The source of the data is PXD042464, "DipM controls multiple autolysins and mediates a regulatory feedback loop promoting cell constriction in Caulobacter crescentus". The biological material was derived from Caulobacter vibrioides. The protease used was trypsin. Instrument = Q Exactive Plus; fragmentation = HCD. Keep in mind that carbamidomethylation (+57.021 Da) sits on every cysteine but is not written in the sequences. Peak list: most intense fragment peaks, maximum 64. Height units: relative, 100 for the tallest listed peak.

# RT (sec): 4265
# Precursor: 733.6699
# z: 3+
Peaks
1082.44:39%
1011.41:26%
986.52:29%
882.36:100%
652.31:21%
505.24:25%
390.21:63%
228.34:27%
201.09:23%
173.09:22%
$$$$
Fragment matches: y3 at 390.21, y4 at 505.24, y5 at 652.31, y7 at 882.36, y8 at 1011.41, y9 at 1082.44, b9 at 986.52, internal-AE-CO at 173.09, internal-AE at 201.09
Peptide matches:
- FPILTIEDGMAEDDFDGWK, 90%
Calculated monoisotopic mass: 2197.9878 Da | Mass error: +0.0 ppm | Bonds covered: 7 of 18 | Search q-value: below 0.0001 | Measured neutral mass: 2197.988 Da | Stretches of unproven order: F1-G9, G17-K19